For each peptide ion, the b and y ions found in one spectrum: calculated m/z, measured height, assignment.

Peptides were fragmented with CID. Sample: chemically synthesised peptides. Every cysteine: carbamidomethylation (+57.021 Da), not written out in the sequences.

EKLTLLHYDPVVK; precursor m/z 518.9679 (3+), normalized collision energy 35
147.113 (1) [y1] / 186.118 (1) [b3²⁺] / 236.642 (1) [b4²⁺] / 246.181 (3) [y2] / 258.145 (1) [b2]
279.168 (1) [y5²⁺] / 345.250 (1) [y3] / 349.726 (1) [b6²⁺] / 360.700 (1) [y6²⁺] / 371.229 (2) [b3]
418.255 (4) [b7²⁺] / 429.229 (15) [y7²⁺] / 442.302 (57) [y4] / 472.277 (1) [b4] / 485.771 (10) [y8²⁺]
542.313 (18) [y9²⁺] / 557.301 (25) [b9²⁺] / 557.329 (25) [y5] / 585.361 (1) [b5] / 592.837 (39) [y10²⁺]
605.827 (1) [b10²⁺] / 649.379 (100) [y11²⁺] / 655.361 (3) [b11²⁺] / 698.445 (1) [b6] / 704.895 (4) [b12²⁺]
713.427 (1) [y12²⁺] / 720.393 (22) [y6] / 835.504 (1) [b7] / 857.452 (8) [y7] / 970.536 (1) [y8]
998.567 (1) [b8] / 1083.620 (1) [y9] / 1113.594 (1) [b9] / 1184.667 (1) [y10] / 1210.647 (1) [b10]

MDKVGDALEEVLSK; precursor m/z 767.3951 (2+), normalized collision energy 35
234.145 (2) [y2] / 247.075 (1) [b2] / 347.229 (5) [y3] / 359.165 (1) [b7²⁺] / 375.170 (9) [b3]
446.297 (9) [y4] / 474.238 (32) [b4] / 480.229 (1) [b9²⁺] / 502.269 (1) [y9²⁺] / 531.260 (6) [b5]
544.750 (2) [b10²⁺] / 575.340 (7) [y5] / 580.314 (1) [y11²⁺] / 594.284 (2) [b11²⁺] / 644.361 (66) [y12²⁺]
646.286 (25) [b6] / 694.342 (4) [b13²⁺] / 701.875 (13) [y13²⁺] / 704.383 (11) [y6] / 717.324 (8) [b7]
817.467 (14) [y7] / 830.408 (8) [b8] / 888.504 (37) [y8] / 959.450 (6) [b9] / 1003.531 (12) [y9]
1060.552 (100) [y10] / 1088.493 (7) [b10] / 1159.620 (39) [y11] / 1187.561 (9) [b11] / 1287.715 (4) [y12]
1300.645 (8) [b12] / 1387.677 (3) [b13] / 1402.742 (1) [y13]

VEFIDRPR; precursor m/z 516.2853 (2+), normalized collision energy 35
175.119 (6) [y1] / 229.118 (42) [b2] / 272.154 (6) [y4²⁺] / 272.172 (6) [y2] / 376.187 (12) [b3]
402.230 (26) [y6²⁺] / 428.273 (30) [y3] / 429.229 (5) [b7²⁺] / 466.751 (3) [y7²⁺] / 489.271 (5) [b4]
543.300 (2) [y4] / 604.298 (9) [b5] / 656.384 (2) [y5] / 760.399 (4) [b6] / 803.452 (100) [y6]
857.452 (4) [b7] / 932.495 (2) [y7]

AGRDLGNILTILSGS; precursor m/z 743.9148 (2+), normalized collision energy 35
250.103 (3) [y3] / 285.167 (2) [b3] / 342.675 (1) [b7²⁺] / 363.187 (24) [y4] / 399.217 (1) [b8²⁺]
400.194 (3) [b4] / 455.759 (2) [b9²⁺] / 476.271 (11) [y5] / 506.283 (13) [b10²⁺] / 513.278 (7) [b5]
570.299 (4) [b6] / 577.319 (21) [y6] / 619.367 (45) [b12²⁺] / 662.883 (55) [b13²⁺] / 679.886 (1) [y13²⁺]
684.342 (10) [b7] / 690.403 (19) [y7] / 691.394 (20) [b14²⁺] / 708.396 (2) [y14²⁺] / 797.426 (42) [b8]
803.487 (4) [y8] / 910.510 (64) [b9] / 917.530 (1) [y9] / 974.552 (2) [y10] / 1011.558 (41) [b10]
1087.636 (1) [y11] / 1124.642 (100) [b11] / 1202.663 (1) [y12] / 1237.726 (31) [b12] / 1324.758 (3) [b13]
1358.764 (1) [y13] / 1381.780 (1) [b14] / 1415.785 (1) [y14]

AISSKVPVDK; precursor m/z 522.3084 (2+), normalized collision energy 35
147.113 (1) [y1] / 185.128 (11) [b2] / 244.147 (2) [b5²⁺] / 262.140 (10) [y2] / 272.160 (5) [b3]
279.168 (1) [y5²⁺] / 293.682 (1) [b6²⁺] / 342.208 (1) [b7²⁺] / 343.216 (3) [y6²⁺] / 359.193 (3) [b4]
361.208 (1) [y3] / 386.732 (4) [y7²⁺] / 430.248 (100) [y8²⁺] / 458.261 (46) [y4] / 486.790 (23) [y9²⁺]
487.287 (23) [b5] / 557.329 (28) [y5] / 586.356 (26) [b6] / 683.409 (1) [b7] / 685.424 (11) [y6]
772.456 (18) [y7] / 782.477 (12) [b8] / 859.488 (81) [y8] / 897.504 (16) [b9] / 972.572 (1) [y9]

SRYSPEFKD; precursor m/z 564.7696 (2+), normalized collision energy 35
244.140 (3) [b2] / 262.140 (11) [y2] / 296.148 (1) [b5²⁺] / 318.155 (1) [y5²⁺] / 360.669 (1) [b6²⁺]
407.204 (1) [b3] / 409.208 (39) [y3] / 434.203 (3) [b7²⁺] / 443.203 (1) [y7²⁺] / 494.236 (13) [b4]
498.251 (5) [b8²⁺] / 521.254 (1) [y8²⁺] / 538.251 (2) [y4] / 591.289 (1) [b5] / 635.304 (6) [y5]
720.331 (100) [b6] / 722.336 (1) [y6] / 867.400 (90) [b7] / 885.399 (4) [y7] / 995.495 (1) [b8]

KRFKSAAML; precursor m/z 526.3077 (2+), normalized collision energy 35
263.142 (5) [y2] / 280.687 (1) [b4²⁺] / 285.203 (1) [b2] / 324.203 (1) [b5²⁺] / 334.180 (1) [y3]
359.722 (1) [b6²⁺] / 384.210 (1) [y7²⁺] / 395.240 (10) [b7²⁺] / 432.272 (1) [b3] / 460.760 (100) [b8²⁺]
462.260 (6) [y8²⁺] / 492.249 (1) [y5] / 560.367 (5) [b4] / 620.344 (1) [y6] / 647.399 (1) [b5]
718.436 (6) [b6] / 767.412 (2) [y7] / 789.473 (13) [b7] / 920.513 (1) [b8] / 923.513 (1) [y8]

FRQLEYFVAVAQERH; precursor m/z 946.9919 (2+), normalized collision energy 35
304.177 (6) [b2] / 312.178 (5) [y2] / 432.235 (5) [b3] / 441.220 (1) [y3] / 455.249 (1) [y8²⁺]
492.751 (1) [b7²⁺] / 542.285 (1) [b8²⁺] / 545.319 (4) [b4] / 569.279 (3) [y4] / 577.803 (2) [b9²⁺]
610.315 (1) [y10²⁺] / 627.338 (2) [b10²⁺] / 640.316 (10) [y5] / 674.362 (34) [b5] / 731.378 (1) [y12²⁺]
739.385 (6) [y6] / 791.407 (1) [b13²⁺] / 795.407 (2) [y13²⁺] / 810.422 (14) [y7] / 837.425 (5) [b6]
869.457 (100) [b14²⁺] / 909.490 (9) [y8] / 984.494 (5) [b7] / 1056.558 (15) [y9] / 1083.562 (20) [b8]
1154.599 (11) [b9] / 1219.622 (39) [y10] / 1253.668 (18) [b10] / 1324.705 (11) [b11] / 1348.664 (7) [y11]
1452.763 (12) [b12] / 1461.749 (5) [y12] / 1581.806 (19) [b13] / 1589.807 (9) [y13] / 1737.907 (1) [b14]

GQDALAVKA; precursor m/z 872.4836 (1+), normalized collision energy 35
301.114 (6) [b3] / 317.218 (3) [y3] / 372.151 (13) [b4] / 388.255 (19) [y4] / 485.235 (9) [b5]
501.340 (11) [y5] / 556.273 (52) [b6] / 572.377 (31) [y6] / 655.341 (100) [b7] / 687.404 (9) [y7]
783.436 (15) [b8] / 815.462 (2) [y8]

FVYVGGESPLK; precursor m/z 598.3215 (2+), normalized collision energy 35
247.144 (27) [b2] / 260.197 (1) [y2] / 357.250 (5) [y3] / 410.207 (35) [b3] / 444.282 (12) [y4]
475.253 (22) [y9²⁺] / 509.276 (35) [b4] / 524.787 (1) [y10²⁺] / 566.297 (16) [b5] / 573.324 (3) [y5]
623.319 (1) [b6] / 630.346 (24) [y6] / 687.367 (100) [y7] / 752.361 (8) [b7] / 786.436 (37) [y8]
839.393 (4) [b8] / 936.446 (1) [b9] / 949.499 (93) [y9] / 1048.567 (1) [y10] / 1049.530 (5) [b10]

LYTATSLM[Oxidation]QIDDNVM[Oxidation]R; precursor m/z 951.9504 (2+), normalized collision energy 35
277.155 (1) [b2] / 322.154 (7) [y2] / 378.202 (3) [b3] / 421.223 (8) [y3] / 449.239 (3) [b4]
535.266 (23) [y4] / 550.287 (4) [b5] / 577.252 (2) [y9²⁺] / 633.794 (2) [y10²⁺] / 637.319 (4) [b6]
650.293 (31) [y5] / 677.310 (2) [y11²⁺] / 727.834 (6) [y12²⁺] / 750.403 (7) [b7] / 763.353 (11) [y13²⁺]
765.320 (100) [y6] / 813.877 (31) [y14²⁺] / 878.404 (38) [y7] / 895.408 (4) [y15²⁺] / 897.439 (9) [b8]
1006.462 (44) [y8] / 1025.497 (13) [b9] / 1138.581 (30) [b10] / 1153.498 (73) [y9] / 1253.608 (17) [b11]
1266.582 (27) [y10] / 1353.614 (47) [y11] / 1368.635 (11) [b12] / 1454.661 (23) [y12] / 1482.678 (5) [b13]
1525.698 (6) [y13] / 1581.746 (9) [b14] / 1626.746 (3) [y14] / 1728.782 (6) [b15] / 1789.810 (1) [y15]